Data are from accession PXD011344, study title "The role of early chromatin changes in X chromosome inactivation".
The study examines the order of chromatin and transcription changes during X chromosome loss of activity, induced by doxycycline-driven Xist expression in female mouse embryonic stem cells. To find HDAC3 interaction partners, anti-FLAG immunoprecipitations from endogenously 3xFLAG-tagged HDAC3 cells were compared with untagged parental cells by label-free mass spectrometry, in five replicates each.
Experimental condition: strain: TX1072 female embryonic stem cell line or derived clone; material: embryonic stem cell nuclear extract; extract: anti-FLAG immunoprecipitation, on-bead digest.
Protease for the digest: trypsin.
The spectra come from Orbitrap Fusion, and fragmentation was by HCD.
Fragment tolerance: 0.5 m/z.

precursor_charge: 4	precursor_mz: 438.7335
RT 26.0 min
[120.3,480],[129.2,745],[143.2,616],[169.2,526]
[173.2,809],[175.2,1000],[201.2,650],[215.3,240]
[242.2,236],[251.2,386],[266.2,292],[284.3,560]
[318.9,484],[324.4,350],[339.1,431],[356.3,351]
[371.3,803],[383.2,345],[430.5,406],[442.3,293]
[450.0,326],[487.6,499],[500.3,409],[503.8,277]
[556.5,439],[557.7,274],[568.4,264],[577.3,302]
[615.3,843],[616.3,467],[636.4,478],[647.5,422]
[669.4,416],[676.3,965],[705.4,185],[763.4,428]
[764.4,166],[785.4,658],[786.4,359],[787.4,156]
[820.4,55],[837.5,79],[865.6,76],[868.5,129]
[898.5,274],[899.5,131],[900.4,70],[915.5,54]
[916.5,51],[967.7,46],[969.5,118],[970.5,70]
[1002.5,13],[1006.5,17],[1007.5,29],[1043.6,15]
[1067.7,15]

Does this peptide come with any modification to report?
No, there is none to report.

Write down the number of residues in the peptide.
It contains 16 residues.

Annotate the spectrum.
284.3 y2; 500.3 y4; 615.3 y5; 785.4 y7; 898.5 y8; 450.0 y8^2; 969.5 y9; 763.4 y14^2; 356.3 b3; 967.7 b9; 129.2 y1-18; 266.2 y2-18; 837.5 b8-17; 1007.5 b10-17; 503.8 b10-18^2; 786.4 y7 isotope; 899.5 y8 isotope; 970.5 y9 isotope

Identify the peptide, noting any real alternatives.
1. QVKESNPALGIDCLHK (confident, 99%)

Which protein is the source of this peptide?
T-complex protein 1 subunit epsilon (Cct5, P80316), residues 481 to 496.

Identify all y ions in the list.
y2, y4, y5, y7, y8, y9 and y14.

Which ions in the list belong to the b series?
b3 and b9.

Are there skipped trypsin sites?
Yes, 1; the enzyme did not cut after K3.